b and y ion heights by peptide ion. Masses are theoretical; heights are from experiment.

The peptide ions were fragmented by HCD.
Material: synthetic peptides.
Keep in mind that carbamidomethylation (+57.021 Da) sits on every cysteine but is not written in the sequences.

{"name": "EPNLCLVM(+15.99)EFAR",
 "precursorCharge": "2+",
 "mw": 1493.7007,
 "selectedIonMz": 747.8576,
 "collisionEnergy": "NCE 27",
 "mz": [175.119, 227.103, 246.156, 341.146, 393.224, 454.230, 521.246, 522.267, 577.788, 614.260, 669.302, 683.336, 768.371, 881.455, 1041.486, 1102.491, 1154.570, 1268.613],
 "relInt": [0.19, 0.06, 0.19, 0.06, 0.19, 0.09, 0.12, 0.27, 0.09, 0.04, 0.66, 0.19, 0.76, 0.66, 1.00, 0.04, 0.12, 0.09],
 "assignment": ["y(1)", "b(2)", "y(2)", "b(3)", "y(3)", "b(4)", "y(8)^2", "y(4)", "y(9)^2", "b(5)", "y(5)", "y(11)^2", "y(6)", "y(7)", "y(8)", "b(9)", "y(9)", "y(10)"]}

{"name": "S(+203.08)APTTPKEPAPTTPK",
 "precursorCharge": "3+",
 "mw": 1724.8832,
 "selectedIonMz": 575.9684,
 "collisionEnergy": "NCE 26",
 "mz": [244.166, 356.205, 543.314, 583.824, 682.875, 711.404, 718.393, 1065.594, 1280.637, 1364.742],
 "relInt": [0.07, 0.01, 0.03, 0.02, 1.00, 0.04, 0.02, 0.08, 0.03, 0.03],
 "assignment": ["y(2)", "y(7)^2", "y(5)", "y(11)^2", "y(13)^2", "y(7)", "y(14)^2", "y(10)", "b(11)", "y(13)"]}

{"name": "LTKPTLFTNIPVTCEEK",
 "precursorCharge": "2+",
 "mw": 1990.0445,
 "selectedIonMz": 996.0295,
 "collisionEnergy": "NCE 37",
 "mz": [147.113, 215.139, 276.155, 405.198, 440.287, 565.229, 654.419, 666.276, 765.345, 801.487, 862.398, 888.964, 975.482, 1016.578, 1089.525, 1129.662, 1190.572, 1337.641, 1450.725, 1551.772, 1648.825],
 "relInt": [0.05, 0.06, 0.08, 0.04, 0.04, 0.19, 0.02, 0.35, 0.03, 0.01, 1.00, 0.01, 0.10, 0.02, 0.06, 0.01, 0.11, 0.10, 0.03, 0.02, 0.07],
 "assignment": ["y(1)", "b(2)", "y(2)", "y(3)", "b(4)", "y(4)", "b(6)", "y(5)", "y(6)", "b(7)", "y(7)", "y(15)^2", "y(8)", "b(9)", "y(9)", "b(10)", "y(10)", "y(11)", "y(12)", "y(13)", "y(14)"]}